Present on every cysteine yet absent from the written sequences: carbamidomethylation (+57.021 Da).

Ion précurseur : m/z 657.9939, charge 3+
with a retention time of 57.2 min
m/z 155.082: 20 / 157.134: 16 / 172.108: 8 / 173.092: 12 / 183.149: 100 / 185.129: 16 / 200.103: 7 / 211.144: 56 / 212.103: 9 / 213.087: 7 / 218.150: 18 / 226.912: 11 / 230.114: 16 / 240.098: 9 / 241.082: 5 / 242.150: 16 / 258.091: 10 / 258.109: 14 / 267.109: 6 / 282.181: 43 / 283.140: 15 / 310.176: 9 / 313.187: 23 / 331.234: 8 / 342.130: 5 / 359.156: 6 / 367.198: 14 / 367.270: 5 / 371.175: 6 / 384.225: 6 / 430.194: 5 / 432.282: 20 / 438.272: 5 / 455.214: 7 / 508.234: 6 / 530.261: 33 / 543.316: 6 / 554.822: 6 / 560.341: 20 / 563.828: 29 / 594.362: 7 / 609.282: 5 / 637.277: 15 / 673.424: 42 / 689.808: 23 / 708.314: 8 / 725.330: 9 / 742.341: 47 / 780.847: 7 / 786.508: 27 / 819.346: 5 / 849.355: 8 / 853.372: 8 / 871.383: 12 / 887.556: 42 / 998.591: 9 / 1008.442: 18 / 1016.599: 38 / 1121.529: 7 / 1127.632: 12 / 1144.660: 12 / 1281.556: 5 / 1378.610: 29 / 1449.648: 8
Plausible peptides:
1. PLALQAPCLHEPDYGYK (very strong)
PTMs: only the fixed ones | Formula: C90H134N22O26S | Calculated mass: 1970.9560 Da | Matched intensity: 56% | Neutral mass: 1970.960 Da | Cleavage: one end was not made by the enzyme
Identified fragments:
157.13 LA-CO internal
172.11 QA-CO internal
183.15 a2
185.13 LA internal
200.10 QA internal
211.14 b2
213.09 PD internal
242.15 LQ internal
258.09 PC internal
267.11 HE internal
282.18 b3
310.18 y2
313.19 ALQ internal
342.13 EPD internal
367.20 y3
371.18 PCL internal
384.23 ALQA internal
508.23 PCLH internal
530.26 y4
594.36 b6
637.28 PCLHE internal
689.81 y11²⁺
725.33 y12²⁺
742.34 y6
780.85 y13-NH3²⁺
853.37 y7-H2O
871.38 y7
1008.44 y8
1121.53 y9
1281.56 y10
1378.61 y11
1449.65 y12

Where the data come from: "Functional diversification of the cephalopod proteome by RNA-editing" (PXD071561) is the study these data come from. Taxonomy: Doryteuthis pealeii. Cleaved with trypsin. MS/MS on Orbitrap Exploris 480, fragmentation by HCD.